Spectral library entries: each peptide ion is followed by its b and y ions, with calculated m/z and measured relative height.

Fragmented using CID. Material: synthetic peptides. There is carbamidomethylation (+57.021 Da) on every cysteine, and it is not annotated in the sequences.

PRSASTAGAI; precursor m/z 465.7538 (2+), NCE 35
Masse 132.102, Int. 2 (y1)
Masse 203.139, Int. 15 (y2)
Masse 254.161, Int. 4 (b2)
Masse 260.160, Int. 11 (y3)
Masse 300.659, Int. 2 (b6²⁺)
Masse 331.198, Int. 6 (y4)
Masse 336.177, Int. 3 (b7²⁺)
Masse 341.193, Int. 2 (b3)
Masse 364.688, Int. 21 (b8²⁺)
Masse 400.206, Int. 100 (b9²⁺)
Masse 412.230, Int. 10 (b4)
Masse 432.245, Int. 4 (y5)
Masse 499.262, Int. 7 (b5)
Masse 519.277, Int. 3 (y6)
Masse 600.310, Int. 12 (b6)
Masse 671.347, Int. 45 (b7)
Masse 677.346, Int. 2 (y8)
Masse 728.369, Int. 41 (b8)
Masse 799.406, Int. 49 (b9)

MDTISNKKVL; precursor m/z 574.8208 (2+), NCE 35
Masse 231.170, Int. 9 (y2)
Masse 247.075, Int. 6 (b2)
Masse 348.122, Int. 9 (b3)
Masse 359.265, Int. 5 (y3)
Masse 401.263, Int. 4 (y7²⁺)
Masse 451.787, Int. 58 (y8²⁺)
Masse 459.739, Int. 9 (b8²⁺)
Masse 461.206, Int. 37 (b4)
Masse 487.360, Int. 2 (y4)
Masse 509.301, Int. 100 (y9²⁺)
Masse 548.238, Int. 3 (b5)
Masse 601.403, Int. 3 (y5)
Masse 688.435, Int. 18 (y6)
Masse 790.376, Int. 2 (b7)
Masse 801.519, Int. 4 (y7)
Masse 902.567, Int. 5 (y8)
Masse 918.471, Int. 14 (b8)
Masse 1017.594, Int. 2 (y9)

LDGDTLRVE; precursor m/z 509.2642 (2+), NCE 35
Masse 148.060, Int. 3 (y1)
Masse 229.118, Int. 31 (b2)
Masse 247.129, Int. 16 (y2)
Masse 286.140, Int. 4 (b3)
Masse 386.203, Int. 11 (b7²⁺)
Masse 395.209, Int. 2 (y7²⁺)
Masse 401.167, Int. 22 (b4)
Masse 403.230, Int. 36 (y3)
Masse 435.738, Int. 14 (b8²⁺)
Masse 452.722, Int. 5 (y8²⁺)
Masse 502.214, Int. 4 (b5)
Masse 516.314, Int. 30 (y4)
Masse 615.298, Int. 10 (b6)
Masse 617.362, Int. 51 (y5)
Masse 732.389, Int. 9 (y6)
Masse 771.400, Int. 37 (b7)
Masse 789.410, Int. 100 (y7)
Masse 870.468, Int. 24 (b8)
Masse 904.437, Int. 24 (y8)

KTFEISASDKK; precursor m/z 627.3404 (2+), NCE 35
Masse 230.150, Int. 4 (b2)
Masse 275.208, Int. 41 (y2)
Masse 377.218, Int. 3 (b3)
Masse 390.235, Int. 4 (y3)
Masse 477.267, Int. 5 (y4)
Masse 490.240, Int. 1 (b9²⁺)
Masse 506.261, Int. 7 (b4)
Masse 512.769, Int. 7 (y9²⁺)
Masse 548.304, Int. 8 (y5)
Masse 554.288, Int. 14 (b10²⁺)
Masse 563.293, Int. 50 (y10²⁺)
Masse 619.345, Int. 24 (b5)
Masse 635.336, Int. 19 (y6)
Masse 706.377, Int. 5 (b6)
Masse 748.420, Int. 23 (y7)
Masse 777.414, Int. 8 (b7)
Masse 864.446, Int. 5 (b8)
Masse 877.463, Int. 16 (y8)
Masse 979.473, Int. 100 (b9)
Masse 1024.531, Int. 32 (y9)
Masse 1107.568, Int. 36 (b10)
Masse 1125.579, Int. 43 (y10)

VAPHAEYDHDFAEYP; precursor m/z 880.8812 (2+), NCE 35
Masse 279.134, Int. 3 (y2)
Masse 641.778, Int. 1 (b11²⁺)
Masse 677.297, Int. 6 (b12²⁺)
Masse 741.818, Int. 57 (b13²⁺)
Masse 747.302, Int. 2 (y12²⁺)
Masse 795.828, Int. 9 (y13²⁺)
Masse 823.350, Int. 100 (b14²⁺)
Masse 1135.480, Int. 2 (b10)
Masse 1282.549, Int. 3 (b11)
Masse 1353.586, Int. 3 (b12)
Masse 1482.628, Int. 10 (b13)

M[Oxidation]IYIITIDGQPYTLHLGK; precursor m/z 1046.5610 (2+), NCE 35
Masse 317.218, Int. 3 (y3)
Masse 424.190, Int. 28 (b3)
Masse 454.277, Int. 12 (y4)
Masse 537.274, Int. 25 (b4)
Masse 567.361, Int. 6 (y5)
Masse 650.358, Int. 24 (b5)
Masse 668.409, Int. 10 (y6)
Masse 721.886, Int. 3 (y13²⁺)
Masse 751.406, Int. 16 (b6)
Masse 778.428, Int. 1 (y14²⁺)
Masse 831.472, Int. 3 (y7)
Masse 834.970, Int. 4 (y15²⁺)
Masse 864.490, Int. 10 (b7)
Masse 916.501, Int. 18 (y16²⁺)
Masse 928.525, Int. 100 (y8)
Masse 973.043, Int. 1 (y17²⁺)
Masse 973.508, Int. 3 (b17²⁺)
Masse 979.517, Int. 21 (b8)
Masse 1056.584, Int. 1 (y9)
Masse 1113.605, Int. 74 (y10)
Masse 1164.597, Int. 15 (b10)
Masse 1228.632, Int. 81 (y11)
Masse 1341.716, Int. 26 (y12)
Masse 1424.713, Int. 7 (b12)
Masse 1442.764, Int. 74 (y13)
Masse 1525.761, Int. 1 (b13)
Masse 1555.848, Int. 37 (y14)
Masse 1638.845, Int. 3 (b14)
Masse 1668.932, Int. 10 (y15)
Masse 1775.904, Int. 6 (b15)
Masse 1831.995, Int. 3 (y16)
Masse 1888.988, Int. 7 (b16)